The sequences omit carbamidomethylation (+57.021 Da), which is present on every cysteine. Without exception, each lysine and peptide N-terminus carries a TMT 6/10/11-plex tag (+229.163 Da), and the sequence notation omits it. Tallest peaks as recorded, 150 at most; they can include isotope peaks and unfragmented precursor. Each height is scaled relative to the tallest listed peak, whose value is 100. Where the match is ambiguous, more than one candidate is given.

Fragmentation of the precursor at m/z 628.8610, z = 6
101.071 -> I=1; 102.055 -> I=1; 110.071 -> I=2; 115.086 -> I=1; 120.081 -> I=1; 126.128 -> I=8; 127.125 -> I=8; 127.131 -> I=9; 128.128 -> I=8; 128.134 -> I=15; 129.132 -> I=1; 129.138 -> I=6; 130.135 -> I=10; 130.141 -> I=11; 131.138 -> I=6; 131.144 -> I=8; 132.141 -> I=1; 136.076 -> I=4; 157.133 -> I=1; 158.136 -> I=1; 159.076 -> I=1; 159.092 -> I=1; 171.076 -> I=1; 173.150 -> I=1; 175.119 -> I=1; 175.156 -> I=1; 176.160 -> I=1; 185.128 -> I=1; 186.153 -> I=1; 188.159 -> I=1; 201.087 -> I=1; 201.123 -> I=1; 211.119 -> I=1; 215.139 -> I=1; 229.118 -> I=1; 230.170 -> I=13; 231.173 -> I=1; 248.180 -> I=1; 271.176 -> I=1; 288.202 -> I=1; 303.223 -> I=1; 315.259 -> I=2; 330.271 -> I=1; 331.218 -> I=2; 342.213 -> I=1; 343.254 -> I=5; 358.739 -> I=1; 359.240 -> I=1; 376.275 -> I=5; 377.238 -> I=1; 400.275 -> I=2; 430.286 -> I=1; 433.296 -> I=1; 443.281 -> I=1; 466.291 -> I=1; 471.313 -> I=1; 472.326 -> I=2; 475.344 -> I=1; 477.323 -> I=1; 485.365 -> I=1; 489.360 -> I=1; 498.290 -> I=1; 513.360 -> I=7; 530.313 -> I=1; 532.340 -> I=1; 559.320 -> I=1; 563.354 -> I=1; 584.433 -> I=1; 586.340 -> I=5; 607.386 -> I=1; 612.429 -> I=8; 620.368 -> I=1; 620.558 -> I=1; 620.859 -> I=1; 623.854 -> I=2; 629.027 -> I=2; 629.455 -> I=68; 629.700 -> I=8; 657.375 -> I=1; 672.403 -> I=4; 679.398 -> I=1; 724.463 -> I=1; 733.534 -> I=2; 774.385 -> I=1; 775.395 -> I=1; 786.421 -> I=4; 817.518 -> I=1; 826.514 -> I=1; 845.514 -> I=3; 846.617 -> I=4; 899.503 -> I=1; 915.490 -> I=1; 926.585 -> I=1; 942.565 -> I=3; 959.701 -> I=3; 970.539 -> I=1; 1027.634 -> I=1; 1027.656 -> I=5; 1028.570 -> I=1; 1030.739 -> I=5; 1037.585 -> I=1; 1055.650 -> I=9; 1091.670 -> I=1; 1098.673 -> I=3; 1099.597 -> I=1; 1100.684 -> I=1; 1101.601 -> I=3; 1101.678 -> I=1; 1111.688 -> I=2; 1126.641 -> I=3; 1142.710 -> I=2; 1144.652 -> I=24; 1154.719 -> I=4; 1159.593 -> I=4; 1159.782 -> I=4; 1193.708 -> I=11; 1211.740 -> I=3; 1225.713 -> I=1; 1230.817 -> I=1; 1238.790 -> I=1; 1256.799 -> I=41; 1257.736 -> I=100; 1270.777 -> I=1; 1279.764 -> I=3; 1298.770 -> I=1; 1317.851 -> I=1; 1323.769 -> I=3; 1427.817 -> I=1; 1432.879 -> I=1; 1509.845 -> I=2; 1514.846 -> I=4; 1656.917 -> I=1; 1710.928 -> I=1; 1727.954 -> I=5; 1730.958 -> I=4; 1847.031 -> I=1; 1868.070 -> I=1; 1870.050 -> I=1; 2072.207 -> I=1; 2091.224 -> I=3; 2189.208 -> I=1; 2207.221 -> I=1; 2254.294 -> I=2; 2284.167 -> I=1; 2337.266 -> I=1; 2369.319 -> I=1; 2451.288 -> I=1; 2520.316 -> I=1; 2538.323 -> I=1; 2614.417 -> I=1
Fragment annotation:
mz,ion
376.275,y1
733.534,y2
846.617,y3
959.701,y4
1030.739,y5
1159.782,y6
1230.817,y7
1317.851,y8
1432.879,y9
2091.224,y13
2254.294,y14
2369.319,y15
2614.417,y18
358.739,b2 2+
845.514,b3
942.565,b4
1055.650,b5
1154.719,b6
1211.740,b7
1298.770,b8
1514.846,b10
2207.221,b14
2451.288,b16
2538.323,b17
1037.585,b13-H2O 2+
2189.208,b14-H2O
2520.316,b17-H2O
331.218,a1
817.518,a3
1027.656,a5
1270.777,a8
530.313,int GKD
584.433,int LLK
102.055,immonium E
136.076,immonium Y
230.170,tag ion
126.128,tag reporter
127.125,tag reporter
127.131,tag reporter
128.128,tag reporter
128.134,tag reporter
129.132,tag reporter
129.138,tag reporter
130.135,tag reporter
130.141,tag reporter
131.138,tag reporter
131.144,tag reporter
132.141,tag reporter isotope
231.173,tag ion isotope
Shortlist: {"EKEPIVGSTDYGKDEDSAEALLKK": "high"}
Mods: only the fixed ones
Calculated mass: 3767.1219 Da
Backbone bonds with an ion: 20 of 23
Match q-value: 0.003
From protein: Spectrin alpha chain, non-erythrocytic 1 (SPTAN1, Q13813)
Order taken from the database: E1-K2, G12-D14

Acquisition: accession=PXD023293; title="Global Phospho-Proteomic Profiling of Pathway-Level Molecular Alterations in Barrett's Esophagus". Sample species: Homo sapiens. Experimental condition: material: esophageal biopsy; multiplexed: Barrett's esophagus, paired adjacent normal and non-Barrett's control biopsies. The proteins had been digested by trypsin. These spectra were measured on Q Exactive HF-X. The software merged each recognised isotope cluster into one peak at charge 1.